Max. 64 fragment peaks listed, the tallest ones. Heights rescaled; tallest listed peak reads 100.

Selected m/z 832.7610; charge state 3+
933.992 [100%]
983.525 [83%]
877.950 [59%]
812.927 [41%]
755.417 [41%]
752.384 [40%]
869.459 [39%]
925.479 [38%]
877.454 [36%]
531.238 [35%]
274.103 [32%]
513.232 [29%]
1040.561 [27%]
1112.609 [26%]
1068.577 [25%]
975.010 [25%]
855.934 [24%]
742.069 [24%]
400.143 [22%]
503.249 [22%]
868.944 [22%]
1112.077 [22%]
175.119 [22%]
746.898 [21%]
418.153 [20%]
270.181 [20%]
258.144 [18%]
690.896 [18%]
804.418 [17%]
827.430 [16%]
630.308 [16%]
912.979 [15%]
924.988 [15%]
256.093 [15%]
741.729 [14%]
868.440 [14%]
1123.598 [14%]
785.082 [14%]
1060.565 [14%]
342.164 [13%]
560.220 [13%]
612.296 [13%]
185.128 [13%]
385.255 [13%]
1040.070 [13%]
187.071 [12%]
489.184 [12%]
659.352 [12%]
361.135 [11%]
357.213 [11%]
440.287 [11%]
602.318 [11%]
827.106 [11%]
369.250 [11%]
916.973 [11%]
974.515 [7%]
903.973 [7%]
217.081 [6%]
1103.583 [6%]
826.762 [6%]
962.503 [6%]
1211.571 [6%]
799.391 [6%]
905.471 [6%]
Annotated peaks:
- 175.119: y1+
- 385.255: y3+
- 690.896: y13++
- 755.417: y14++
- 812.927: y15++
- 877.454: y16++
- 933.992: y17++
- 983.525: y18++
- 1040.070: y19++
- 1068.577: y20++
- 741.729: y21+++
- 274.103: b3+
- 361.135: b4+
- 418.153: b5+
- 531.238: b6+
- 630.308: b7+
- 746.898: y14-NH3++
- 804.418: y15-NH3++
- 868.440: y16-H2O++
- 868.944: y16-NH3++
- 924.988: y17-H2O++
- 925.479: y17-NH3++
- 974.515: y18-H2O++
- 975.010: y18-NH3++
- 1103.583: y21-NH3++
- 256.093: b3-H2O+
- 400.143: b5-H2O+
- 513.232: b6-H2O+
- 612.296: b7-H2O+
- 503.249: a6+
- 602.318: a7+
- 826.762: precursor-H2O+++
- 187.071: int(GE)
- 217.081: int(ES)
- 258.144: int(SGL)
- 270.181: int(GLV)
- 357.213: int(SGLV)
- 742.069: y21+++ isotope
- 877.950: y16++ isotope
Possible sequences:
1) SGESGLVLEDETGNSRPLGGRPLR	good
Calculated mass: 2495.2728 Da; Error: -4.7 ppm; Explained intensity: 71%; Backbone bonds with an ion: 11 of 23; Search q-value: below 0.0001; Protein's organism: Ruegeria pomeroyi; Measured neutral mass: 2495.261 Da; Order not fixed by the main ion series: S1-E3, T12-R21, P22-L23

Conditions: The study covers Alteromonas macleodii and Ruegeria pomeroyi DSS-3. Sample conditions: strain: DSS-3; material: cells; medium: acetate. Digestion protease: trypsin. Spectra were acquired on Orbitrap Fusion.